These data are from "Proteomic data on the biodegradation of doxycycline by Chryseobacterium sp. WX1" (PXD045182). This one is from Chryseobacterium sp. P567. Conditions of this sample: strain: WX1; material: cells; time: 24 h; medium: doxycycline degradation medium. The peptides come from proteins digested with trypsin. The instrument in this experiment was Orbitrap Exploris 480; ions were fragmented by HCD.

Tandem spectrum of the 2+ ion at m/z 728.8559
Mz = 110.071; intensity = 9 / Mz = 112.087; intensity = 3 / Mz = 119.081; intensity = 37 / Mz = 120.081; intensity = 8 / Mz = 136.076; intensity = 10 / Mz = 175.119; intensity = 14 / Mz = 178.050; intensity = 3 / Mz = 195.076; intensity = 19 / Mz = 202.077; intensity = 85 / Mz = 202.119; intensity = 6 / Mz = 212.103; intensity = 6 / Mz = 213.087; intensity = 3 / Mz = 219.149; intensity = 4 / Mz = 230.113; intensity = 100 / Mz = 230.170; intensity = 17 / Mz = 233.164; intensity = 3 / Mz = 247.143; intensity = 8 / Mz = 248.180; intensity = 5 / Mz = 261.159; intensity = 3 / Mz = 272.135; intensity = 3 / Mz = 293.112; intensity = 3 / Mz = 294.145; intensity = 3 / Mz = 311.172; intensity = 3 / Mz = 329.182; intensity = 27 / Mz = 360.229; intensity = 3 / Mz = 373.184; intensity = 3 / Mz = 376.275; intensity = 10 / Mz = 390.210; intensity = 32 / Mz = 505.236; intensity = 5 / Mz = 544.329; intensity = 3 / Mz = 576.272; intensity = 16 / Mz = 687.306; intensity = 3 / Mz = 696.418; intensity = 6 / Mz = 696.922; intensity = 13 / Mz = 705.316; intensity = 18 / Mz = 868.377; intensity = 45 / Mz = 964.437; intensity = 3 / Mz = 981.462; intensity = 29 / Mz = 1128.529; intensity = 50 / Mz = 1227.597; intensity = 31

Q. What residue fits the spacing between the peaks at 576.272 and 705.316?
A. It works out to 129.044, which fits glutamate (E) (residue mass 129.043).

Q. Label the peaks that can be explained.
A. 175.119: y1, 390.210: y3, 505.236: y4, 576.272: y5, 705.316: y6, 868.377: y7, 981.462: y8, 1128.529: y9, 1227.597: y10, 230.113: b2, 329.182: b3, 272.135: y2-17, 373.184: y3-17, 687.306: y6-18, 964.437: y8-17, 212.103: b2-18, 213.087: b2-17, 311.172: b3-18, 202.119: a2, 219.149: int(VF-28), 233.164: int(FL-28), 247.143: int(VF), 261.159: int(FL), 293.112: int(YE), 360.229: int(VFL), 112.087: imm R-17, 120.081: imm F, 136.076: imm Y

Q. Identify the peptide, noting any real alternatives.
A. TQVFLYEADTNR 0.99

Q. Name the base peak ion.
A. The m/z 230.113 peak is b2, meaning the first 2 residues (TQ), charge 1+.